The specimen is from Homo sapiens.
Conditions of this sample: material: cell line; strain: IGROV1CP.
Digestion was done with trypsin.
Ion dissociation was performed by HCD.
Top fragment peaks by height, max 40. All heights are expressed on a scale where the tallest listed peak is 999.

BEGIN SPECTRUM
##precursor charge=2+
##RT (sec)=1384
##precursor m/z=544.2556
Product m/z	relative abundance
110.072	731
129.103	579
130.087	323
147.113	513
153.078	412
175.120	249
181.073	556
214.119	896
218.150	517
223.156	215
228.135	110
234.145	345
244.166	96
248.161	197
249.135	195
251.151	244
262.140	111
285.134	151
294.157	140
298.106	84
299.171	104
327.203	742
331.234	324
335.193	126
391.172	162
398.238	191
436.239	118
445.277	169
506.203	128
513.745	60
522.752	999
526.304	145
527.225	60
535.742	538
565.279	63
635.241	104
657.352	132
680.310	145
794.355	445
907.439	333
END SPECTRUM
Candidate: [Carbamyl]-HLNDETTSK (prob. 0.99)
Theoretical neutral mass: 1086.4942 Da; Precursor mass error: +2.3 ppm; Cleavages seen: 8 of 8; Organism: Homo sapiens; Order taken from the database: none
Explained peaks:
  110.072 imm(H)
  129.103 y1-H2O
  130.087 y1-NH3
  147.113 y1
  153.078 a1
  181.073 b1
  228.135 int(LN)
  234.145 y2
  294.157 b2
  335.193 y3
  391.172 b3-NH3
  436.239 y4
  506.203 b4-NH3
  535.742 precursor-NH3²⁺
  565.279 y5
  635.241 b5-NH3
  680.310 y6
  794.355 y7
  907.439 y8